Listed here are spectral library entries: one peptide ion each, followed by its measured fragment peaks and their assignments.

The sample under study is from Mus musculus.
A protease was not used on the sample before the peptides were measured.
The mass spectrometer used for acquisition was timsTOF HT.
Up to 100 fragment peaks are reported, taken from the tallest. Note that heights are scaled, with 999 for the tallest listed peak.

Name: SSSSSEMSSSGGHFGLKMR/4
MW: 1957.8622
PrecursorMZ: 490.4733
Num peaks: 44
231.046 453
244.088 394
286.100 342
295.113 394
305.116 375
342.227 177
348.128 381
407.143 329
414.282 250
417.224 552
417.230 322 y3-NH3
431.151 408
444.749 460 y7++
469.966 388
474.263 355
486.173 250
498.090 138
501.773 664 y9++
506.084 631
510.310 467
524.370 664
526.247 762
538.218 315
545.252 237
545.288 480 y10++
545.334 276
545.659 500
547.203 440 b6-H2O
547.286 500
588.802 552 y11++
589.280 164
589.304 618 y11++ 13C
604.363 579 y5
604.374 355
615.305 342
632.313 999 y12++
697.839 953 y13++
709.385 230
735.339 375
751.426 408 y6
802.400 197
805.879 381 y15++
806.881 605
1089.568 164 y10
Reliability: 0.99

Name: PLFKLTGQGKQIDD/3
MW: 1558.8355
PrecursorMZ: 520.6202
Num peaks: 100
211.144 182 b2
249.064 404
250.079 326
271.023 173
276.168 258
278.547 209
286.201 185
320.866 192
340.636 175
341.226 197
357.063 195
365.544 187
387.880 180
389.252 284
389.265 238
393.212 214
394.552 246
396.225 197
397.899 265
399.270 314
402.079 199
402.199 241 y7++
409.926 367
417.278 226
420.270 282
423.044 187
428.930 185
428.942 411
434.695 182
438.910 233
440.186 299
455.548 253
466.574 236
467.272 306
468.777 212
470.940 284
471.250 207
476.610 853
477.281 233
478.012 246
479.259 197
481.732 180
490.215 406 y4
491.509 418
491.594 389
495.288 182
496.274 173
499.490 233
502.340 236 internal LFKL
509.284 260
510.523 204
512.478 243
514.607 182
514.621 294 precursor-H2O+++
514.954 367 precursor-H2O+++ 13C
537.327 182
544.341 253
544.835 253
551.325 219
559.165 216
573.356 219
584.945 204
585.926 336
591.344 455 b11-NH3++
592.303 190
593.864 182
599.401 323 b5
599.853 462 b11++
600.394 340
606.815 187
608.008 187
609.345 272
622.716 175
631.356 185
635.670 177
643.396 272
646.974 197
657.401 236
658.304 233 y6-NH3
663.024 231
665.381 404
666.860 229
667.341 180
675.334 644 y6
675.356 999 y12++
694.031 204
696.385 177
698.243 204
713.909 372 b13++
714.393 253
723.384 238 y13-NH3++
731.895 343 y13++
731.907 333
753.415 195
809.887 248
861.411 265
861.430 177
864.895 192
885.524 190 b8
1046.484 192
Reliability: 0.99

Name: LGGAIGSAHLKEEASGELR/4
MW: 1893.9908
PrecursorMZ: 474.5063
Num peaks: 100
240.130 38
251.149 40 internal HL
264.145 30
285.164 33
288.202 50 y2
301.179 30
325.163 57
337.149 27
339.222 42
350.071 34
353.157 157 internal GSAH
355.159 27
372.222 44
373.234 58
380.199 26
393.220 29
409.222 29 internal SAHL
415.761 56
420.229 26
420.237 26
420.469 46
423.726 29
423.895 30
438.249 88
446.220 26
448.235 87
456.167 27
458.289 351
458.302 49
466.242 310
466.803 222
467.779 52
471.506 42
483.267 29
489.256 36
495.255 114 y14+++
509.770 27 y9++
510.755 29
511.276 35
519.268 27
526.942 40
527.311 27
532.949 66 y15+++
532.959 33
533.293 99
561.300 233 y5
566.306 65 y10++
567.300 38
570.291 39
581.334 27
581.700 29
594.328 30
594.356 27
594.641 74 y18+++
598.788 27
599.832 29
600.329 38
602.855 35
625.824 37 y11-H2O++
632.339 247 y6
633.351 35
634.822 43
634.835 220 y11++
665.052 42
670.351 79 y12++
683.346 31
704.859 45 y13-H2O++
707.423 36
711.880 29
713.839 27
713.877 87 y13++
714.870 77
719.381 37
724.385 29
733.377 100 y14-H2O++
733.877 191 y14-NH3++
734.394 31
738.489 28
742.381 999 y14++
742.406 27
742.414 28
742.857 36
761.381 258 y7
762.396 35
764.405 34 b9
787.363 28
798.929 219 y15++
834.470 31
834.944 61
836.462 35
852.422 96 b18-NH3++
863.461 42
873.432 38
890.422 196 y8
890.437 36
892.425 36
1001.511 31
1018.518 106 y9
1019.536 27
1131.596 68 y10
Reliability: 0.99